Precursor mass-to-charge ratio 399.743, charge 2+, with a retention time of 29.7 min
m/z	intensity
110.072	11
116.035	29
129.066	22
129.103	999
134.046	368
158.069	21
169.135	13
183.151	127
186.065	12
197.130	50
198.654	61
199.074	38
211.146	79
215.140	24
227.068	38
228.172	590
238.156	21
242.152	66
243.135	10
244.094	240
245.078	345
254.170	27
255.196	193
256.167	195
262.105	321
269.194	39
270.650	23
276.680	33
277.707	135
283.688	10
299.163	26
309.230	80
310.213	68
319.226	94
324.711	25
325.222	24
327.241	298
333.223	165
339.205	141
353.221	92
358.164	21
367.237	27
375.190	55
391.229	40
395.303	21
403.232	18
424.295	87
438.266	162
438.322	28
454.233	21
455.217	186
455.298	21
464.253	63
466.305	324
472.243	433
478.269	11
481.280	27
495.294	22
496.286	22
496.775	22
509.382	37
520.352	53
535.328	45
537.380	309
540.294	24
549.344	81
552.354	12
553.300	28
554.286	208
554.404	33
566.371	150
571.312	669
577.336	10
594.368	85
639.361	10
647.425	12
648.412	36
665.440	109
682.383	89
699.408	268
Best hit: VKVPLQD
P(correct): 0.99
Could also be: n/a
Formula: C36H63N9O11 | Calculated monoisotopic mass: 797.4647 Da | Intensity explained: 62% | Cleavages seen: 6 of 6 | Protein match: Aspartyl aminopeptidase (DNPEP, Q9ULA0) | Residues: 408-414 | Protein's organism: Homo sapiens | Residues whose order the peaks leave open: none
Labelled peaks:
134.05 → y1
262.11 → y2
375.19 → y3
472.24 → y4
571.31 → y5
699.41 → y6
228.17 → b2
327.24 → b3
424.30 → b4
537.38 → b5
269.19 → b5^2
665.44 → b6
333.22 → b6^2
116.04 → y1-H2O
244.09 → y2-H2O
245.08 → y2-NH3
358.16 → y3-NH3
454.23 → y4-H2O
455.22 → y4-NH3
553.30 → y5-H2O
554.29 → y5-NH3
682.38 → y6-NH3
211.15 → b2-NH3
309.23 → b3-H2O
310.21 → b3-NH3
520.35 → b5-NH3
647.43 → b6-H2O
648.41 → b6-NH3
324.71 → b6-NH3^2
509.38 → a5
391.23 → p-NH3^2
169.14 → internal VP-CO
197.13 → internal VP
242.15 → internal LQ
339.21 → internal PLQ

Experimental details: The sample was prepared from Homo sapiens. Fragmented by HCD.